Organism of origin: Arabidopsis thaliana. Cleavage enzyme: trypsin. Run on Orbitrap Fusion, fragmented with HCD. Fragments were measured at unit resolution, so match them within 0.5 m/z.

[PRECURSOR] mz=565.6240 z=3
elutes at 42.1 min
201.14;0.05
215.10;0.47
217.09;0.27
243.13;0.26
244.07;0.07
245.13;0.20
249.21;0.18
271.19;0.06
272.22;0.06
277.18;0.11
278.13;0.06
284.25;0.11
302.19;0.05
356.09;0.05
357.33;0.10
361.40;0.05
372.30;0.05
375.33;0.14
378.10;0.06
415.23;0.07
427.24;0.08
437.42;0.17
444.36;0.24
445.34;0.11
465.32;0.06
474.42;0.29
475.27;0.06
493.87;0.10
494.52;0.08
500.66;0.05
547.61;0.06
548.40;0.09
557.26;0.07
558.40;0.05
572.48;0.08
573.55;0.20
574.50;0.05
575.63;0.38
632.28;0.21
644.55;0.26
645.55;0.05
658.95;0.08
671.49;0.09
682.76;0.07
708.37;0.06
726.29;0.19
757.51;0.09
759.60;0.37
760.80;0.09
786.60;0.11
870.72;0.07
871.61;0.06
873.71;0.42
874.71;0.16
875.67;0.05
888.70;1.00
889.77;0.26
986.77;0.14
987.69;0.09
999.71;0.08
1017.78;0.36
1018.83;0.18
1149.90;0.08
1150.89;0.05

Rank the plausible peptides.
* DESTLYISDVKPTAR 0.99

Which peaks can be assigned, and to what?
873.71 y8; 575.63 y10^2; 217.09 a2 or b4^2; 444.36 y4; 632.28 y11^2; 245.13 b2; 726.29 y13^2; 437.42 y8^2; 874.71 y8 M+1; 986.77 y9; 786.60 y7; 493.87 y9^2; 987.69 y9 M+1; 671.49 y6; 1149.90 y10; 572.48 y5; 415.23 b4-18; 682.76 y12^2; 1150.89 y10 M+1

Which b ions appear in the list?
b2.